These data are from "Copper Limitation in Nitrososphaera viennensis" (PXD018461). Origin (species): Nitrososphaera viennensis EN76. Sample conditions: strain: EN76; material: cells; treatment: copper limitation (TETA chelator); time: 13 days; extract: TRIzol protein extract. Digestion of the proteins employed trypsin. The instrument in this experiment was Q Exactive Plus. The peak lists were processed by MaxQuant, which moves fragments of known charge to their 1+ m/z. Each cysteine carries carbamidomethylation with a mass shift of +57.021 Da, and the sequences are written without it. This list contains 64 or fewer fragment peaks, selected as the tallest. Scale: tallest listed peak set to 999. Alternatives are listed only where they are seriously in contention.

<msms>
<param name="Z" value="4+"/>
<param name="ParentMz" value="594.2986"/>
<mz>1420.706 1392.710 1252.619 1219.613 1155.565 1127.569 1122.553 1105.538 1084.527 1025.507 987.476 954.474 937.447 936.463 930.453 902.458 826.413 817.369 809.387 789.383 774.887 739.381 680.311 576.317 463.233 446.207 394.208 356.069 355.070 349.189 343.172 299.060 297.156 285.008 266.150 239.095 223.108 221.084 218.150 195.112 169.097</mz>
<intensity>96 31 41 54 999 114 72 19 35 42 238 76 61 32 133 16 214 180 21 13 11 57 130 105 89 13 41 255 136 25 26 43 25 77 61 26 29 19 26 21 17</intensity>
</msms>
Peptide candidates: {"RADEAHHIGPAPPAQSYLNMAK": "high, 99%"}
Elemental formula: C103H160N32O31S | Monoisotopic mass: 2373.1648 Da | Mass error: +0.2 ppm | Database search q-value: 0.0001 | Taxon: Nitrososphaera viennensis | Residues the ladder does not order: R1-D3, E4-H6, A21-K22
Interpreted peaks:
- 169.097: internal PA
- 195.112: internal PP
- 218.150: y2
- 266.150: internal PAP
- 297.156: internal PAQ
- 343.172: b3
- 349.189: y3
- 394.208: internal PPAQ
- 446.207: y4-NH3
- 463.233: y4
- 576.317: y5
- 680.311: b6
- 739.381: y6
- 774.887: b15++
- 809.387: y7-NH3
- 817.369: b7
- 826.413: y7
- 902.458: a8
- 930.453: b8
- 936.463: y8-H2O
- 937.447: y8-NH3
- 954.474: y8
- 987.476: b9
- 1025.507: y9
- 1084.527: b10
- 1105.538: y10-NH3
- 1122.553: y10
- 1127.569: a11
- 1155.565: b11
- 1219.613: y11
- 1252.619: b12
- 1392.710: a14
- 1420.706: b14